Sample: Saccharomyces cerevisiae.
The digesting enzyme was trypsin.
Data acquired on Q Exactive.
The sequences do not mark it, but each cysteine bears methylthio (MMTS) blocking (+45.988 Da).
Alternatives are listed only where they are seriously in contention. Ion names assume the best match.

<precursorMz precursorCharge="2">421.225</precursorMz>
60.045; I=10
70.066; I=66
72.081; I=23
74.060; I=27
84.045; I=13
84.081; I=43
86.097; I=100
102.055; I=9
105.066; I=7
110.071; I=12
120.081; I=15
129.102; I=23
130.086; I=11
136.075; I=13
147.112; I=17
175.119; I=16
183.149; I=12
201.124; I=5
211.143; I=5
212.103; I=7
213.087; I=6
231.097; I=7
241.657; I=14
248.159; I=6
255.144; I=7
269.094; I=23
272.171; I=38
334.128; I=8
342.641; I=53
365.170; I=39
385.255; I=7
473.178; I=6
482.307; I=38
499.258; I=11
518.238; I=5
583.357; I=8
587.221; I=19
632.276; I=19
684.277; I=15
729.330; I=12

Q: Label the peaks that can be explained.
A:
175.119: y1 +R
272.171: y2 +P
385.255: y3 +L
482.307: y4 +P
241.657: y4^2
583.357: y5 +T
255.144: y2-17
102.055: a1
231.097: a2
183.149: internal PL-28
211.143: internal PL
70.066: immonium P
74.060: immonium T
84.045: immonium E-18
86.097: immonium L/I

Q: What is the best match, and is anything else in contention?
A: {"EETPLPR": 0.99}

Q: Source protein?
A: Heme-responsive zinc finger transcription factor HAP1 (HAP1, P0CE41), residues 316 to 322.